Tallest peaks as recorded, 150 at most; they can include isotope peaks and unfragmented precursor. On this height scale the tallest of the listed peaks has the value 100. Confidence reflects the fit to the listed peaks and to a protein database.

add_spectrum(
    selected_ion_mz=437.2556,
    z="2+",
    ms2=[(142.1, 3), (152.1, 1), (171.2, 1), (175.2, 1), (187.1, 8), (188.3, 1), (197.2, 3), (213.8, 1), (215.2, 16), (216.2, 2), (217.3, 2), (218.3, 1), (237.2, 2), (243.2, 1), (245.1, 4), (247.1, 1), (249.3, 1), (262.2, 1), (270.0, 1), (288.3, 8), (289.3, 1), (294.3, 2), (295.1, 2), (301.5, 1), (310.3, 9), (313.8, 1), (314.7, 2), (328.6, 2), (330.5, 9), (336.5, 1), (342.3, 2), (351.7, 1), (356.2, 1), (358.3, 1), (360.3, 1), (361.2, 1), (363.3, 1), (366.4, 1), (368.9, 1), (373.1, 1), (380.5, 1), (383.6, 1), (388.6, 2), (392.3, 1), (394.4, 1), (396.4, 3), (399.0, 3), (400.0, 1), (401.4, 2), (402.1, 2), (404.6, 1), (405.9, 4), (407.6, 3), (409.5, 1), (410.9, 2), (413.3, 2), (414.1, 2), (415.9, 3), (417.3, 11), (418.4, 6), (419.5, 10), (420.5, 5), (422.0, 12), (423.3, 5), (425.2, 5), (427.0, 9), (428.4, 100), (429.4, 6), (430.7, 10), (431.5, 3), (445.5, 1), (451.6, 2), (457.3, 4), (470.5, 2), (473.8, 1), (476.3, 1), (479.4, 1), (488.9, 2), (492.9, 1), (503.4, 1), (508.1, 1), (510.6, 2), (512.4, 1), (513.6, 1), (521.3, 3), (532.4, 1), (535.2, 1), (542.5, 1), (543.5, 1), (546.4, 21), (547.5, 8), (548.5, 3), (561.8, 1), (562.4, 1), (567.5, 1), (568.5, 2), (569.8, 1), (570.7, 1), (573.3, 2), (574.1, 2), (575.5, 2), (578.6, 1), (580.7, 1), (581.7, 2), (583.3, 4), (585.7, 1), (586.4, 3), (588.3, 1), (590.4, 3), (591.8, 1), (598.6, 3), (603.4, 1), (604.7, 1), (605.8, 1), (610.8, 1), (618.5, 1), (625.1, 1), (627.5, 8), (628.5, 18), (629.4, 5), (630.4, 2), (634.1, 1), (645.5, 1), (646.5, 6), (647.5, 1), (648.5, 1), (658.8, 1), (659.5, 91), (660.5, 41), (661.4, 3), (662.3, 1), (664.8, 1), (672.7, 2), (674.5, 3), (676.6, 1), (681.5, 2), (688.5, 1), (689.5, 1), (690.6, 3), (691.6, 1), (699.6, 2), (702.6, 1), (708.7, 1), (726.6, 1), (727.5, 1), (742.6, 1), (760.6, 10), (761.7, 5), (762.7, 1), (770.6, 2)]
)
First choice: LTLEELR
Probability correct: 95%
Modifications: none; Formula: C38H68N10O13; Precursor mass error: -0.1 ppm; Intensity explained: 53%; Bonds covered: 6 of 6; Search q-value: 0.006; Precursor neutral mass: 872.497 Da
Peaks accounted for:
428.4 p-H2O++
659.5 y5
660.5 y5 iso1
546.4 y4
215.2 b2
417.3 y3
760.6 y6
330.5 y5++
310.3 b3-H2O
288.3 y2
547.5 y4 iso1
761.7 y6 iso1
586.4 b5
197.2 b2-H2O
568.5 b5-H2O
699.6 b6

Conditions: Biological source: Selaginella moellendorffii. Sample details: run type: fraction series; material: green tissue; extract: native protein extract, size exclusion chromatography; fraction: SEC fraction 12. Proteins were cut into peptides with trypsin. Instrument: Orbitrap Fusion Lumos. MS2 resolution: low (0.5 m/z tolerance).